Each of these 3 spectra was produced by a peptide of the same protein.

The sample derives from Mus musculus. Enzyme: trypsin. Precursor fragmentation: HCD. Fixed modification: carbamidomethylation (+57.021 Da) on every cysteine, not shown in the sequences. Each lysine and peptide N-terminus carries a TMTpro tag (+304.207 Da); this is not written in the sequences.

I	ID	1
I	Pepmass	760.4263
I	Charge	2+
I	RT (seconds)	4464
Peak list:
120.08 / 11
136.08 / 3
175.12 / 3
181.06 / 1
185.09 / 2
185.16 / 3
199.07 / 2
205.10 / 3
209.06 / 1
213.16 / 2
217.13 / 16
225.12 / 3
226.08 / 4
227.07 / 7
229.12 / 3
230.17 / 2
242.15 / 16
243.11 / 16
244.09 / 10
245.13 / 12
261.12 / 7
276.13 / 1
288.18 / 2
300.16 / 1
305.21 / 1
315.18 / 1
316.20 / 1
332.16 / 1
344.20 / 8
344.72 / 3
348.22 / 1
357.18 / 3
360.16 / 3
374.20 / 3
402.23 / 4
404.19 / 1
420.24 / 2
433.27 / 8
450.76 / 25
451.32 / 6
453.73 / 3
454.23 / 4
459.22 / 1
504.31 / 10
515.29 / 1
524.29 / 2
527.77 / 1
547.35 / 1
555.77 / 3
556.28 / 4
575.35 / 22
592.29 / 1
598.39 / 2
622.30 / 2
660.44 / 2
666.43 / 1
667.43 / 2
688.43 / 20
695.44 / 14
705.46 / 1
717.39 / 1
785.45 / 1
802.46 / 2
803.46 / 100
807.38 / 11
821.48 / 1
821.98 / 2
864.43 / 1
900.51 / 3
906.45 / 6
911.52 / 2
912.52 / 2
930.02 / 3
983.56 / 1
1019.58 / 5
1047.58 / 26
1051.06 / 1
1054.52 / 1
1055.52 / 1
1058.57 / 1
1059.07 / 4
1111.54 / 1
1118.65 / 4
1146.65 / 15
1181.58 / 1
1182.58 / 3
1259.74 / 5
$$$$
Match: QAALDPFVLQN
Estimated confidence: 99%
Peak assignments: {"b5": 803.46, "b7": 1047.58, "b3": 575.35, "b4": 688.43, "y2-H2O": 243.11, "int(LQ)": 242.15, "int(PF-CO)": 217.13, "b8": 1146.65, "int(PF)": 245.13, "F immonium": 120.08, "b2": 504.31, "y2-NH3": 244.09, "b1": 433.27, "int(PFV)": 344.20, "y2": 261.12, "a7": 1019.58, "b9": 1259.74, "a8": 1118.65, "y3-NH3": 357.18, "int(VL-CO)": 185.16, "y3": 374.20, "b6": 900.51, "int(LD)": 229.12, "int(DPF)": 360.16, "int(VL)": 213.16, "a4": 660.44, "intact tag": 305.21, "int(DPFV)": 459.22, "y6": 717.39, "int(ALD)": 300.16, "a3": 547.35, "b5-H2O": 785.45}

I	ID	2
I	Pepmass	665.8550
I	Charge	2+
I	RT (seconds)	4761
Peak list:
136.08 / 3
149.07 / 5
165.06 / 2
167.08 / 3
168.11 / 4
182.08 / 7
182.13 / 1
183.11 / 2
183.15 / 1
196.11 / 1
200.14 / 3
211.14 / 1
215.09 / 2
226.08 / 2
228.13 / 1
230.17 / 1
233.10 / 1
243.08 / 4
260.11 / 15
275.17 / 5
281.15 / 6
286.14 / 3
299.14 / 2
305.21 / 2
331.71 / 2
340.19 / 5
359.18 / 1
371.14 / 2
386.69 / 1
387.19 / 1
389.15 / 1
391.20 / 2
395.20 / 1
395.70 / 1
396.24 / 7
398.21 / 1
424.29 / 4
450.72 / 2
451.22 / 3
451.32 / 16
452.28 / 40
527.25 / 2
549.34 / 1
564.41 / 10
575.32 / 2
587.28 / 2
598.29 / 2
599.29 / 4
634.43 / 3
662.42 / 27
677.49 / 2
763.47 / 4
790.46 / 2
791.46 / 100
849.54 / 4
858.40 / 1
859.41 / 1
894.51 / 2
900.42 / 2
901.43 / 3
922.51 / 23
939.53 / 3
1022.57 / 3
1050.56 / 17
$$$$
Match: FPLEMQVY
Estimated confidence: 99%
Peak assignments: {"b4": 791.46, "b1": 452.28, "b3": 662.42, "b5": 922.51, "b6": 1050.56, "int(MQ)": 260.11, "y1": 182.08, "y2": 281.15, "int(PLE)": 340.19, "a4": 763.47, "a1": 424.29, "int(PLEMQ)": 599.29, "a3": 634.43, "Y immonium": 136.08, "int(QV-CO)": 200.14, "a6": 1022.57, "intact tag": 305.21, "a5": 894.51, "int(EMQ-H2O)": 371.14, "y3-H2O": 391.20, "b2": 549.34, "int(QV)": 228.13, "int(EMQ)": 389.15, "int(MQV)": 359.18, "int(PL)": 211.14, "int(PL-CO)": 183.15}

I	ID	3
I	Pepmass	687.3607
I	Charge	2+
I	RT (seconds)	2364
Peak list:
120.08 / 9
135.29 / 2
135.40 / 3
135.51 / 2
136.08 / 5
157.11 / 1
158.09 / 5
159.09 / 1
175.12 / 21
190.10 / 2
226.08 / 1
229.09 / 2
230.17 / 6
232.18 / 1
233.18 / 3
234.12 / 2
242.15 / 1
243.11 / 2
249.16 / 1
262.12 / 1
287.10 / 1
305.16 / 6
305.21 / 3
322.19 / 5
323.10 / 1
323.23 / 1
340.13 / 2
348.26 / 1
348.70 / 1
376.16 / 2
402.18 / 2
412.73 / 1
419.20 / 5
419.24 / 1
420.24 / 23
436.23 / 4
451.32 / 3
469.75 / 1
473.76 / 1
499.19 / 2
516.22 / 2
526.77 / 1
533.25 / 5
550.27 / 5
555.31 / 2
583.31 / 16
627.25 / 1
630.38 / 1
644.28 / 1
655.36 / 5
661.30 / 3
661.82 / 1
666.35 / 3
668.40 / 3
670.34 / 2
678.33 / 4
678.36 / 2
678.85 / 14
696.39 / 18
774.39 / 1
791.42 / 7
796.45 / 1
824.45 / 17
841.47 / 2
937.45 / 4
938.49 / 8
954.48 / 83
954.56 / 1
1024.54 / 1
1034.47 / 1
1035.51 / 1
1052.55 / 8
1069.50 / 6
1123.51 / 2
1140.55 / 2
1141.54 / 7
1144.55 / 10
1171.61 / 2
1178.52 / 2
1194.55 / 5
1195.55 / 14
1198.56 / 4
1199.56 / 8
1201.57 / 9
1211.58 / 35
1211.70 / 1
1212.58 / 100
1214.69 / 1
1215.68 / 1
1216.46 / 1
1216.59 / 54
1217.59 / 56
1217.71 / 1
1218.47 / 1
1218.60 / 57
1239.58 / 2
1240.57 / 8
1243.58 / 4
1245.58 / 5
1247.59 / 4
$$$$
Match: DYLQNNFR
Estimated confidence: 99%
Peak assignments: {"y7": 954.48, "b1": 420.24, "y1": 175.12, "b3": 696.39, "b4": 824.45, "b2": 583.31, "prec-NH3²⁺": 678.85, "F immonium": 120.08, "b5": 938.49, "y6": 791.42, "y2-NH3": 305.16, "y3-NH3": 419.20, "y1-NH3": 158.09, "y4": 550.27, "y4-NH3": 533.25, "Y immonium": 136.08, "y2": 322.19, "y3": 436.23, "y5": 678.33, "y7-NH3": 937.45, "a3": 668.40, "y5-NH3": 661.30, "intact tag": 305.21, "prec-H2O²⁺": 678.36, "a2": 555.31, "int(NNF)": 376.16, "b6-NH3": 1035.51, "y6-NH3": 774.39, "a4": 796.45, "y1-H2O": 157.11}

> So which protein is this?
Receptor-type tyrosine-protein phosphatase zeta (Ptprz1, B9EKR1).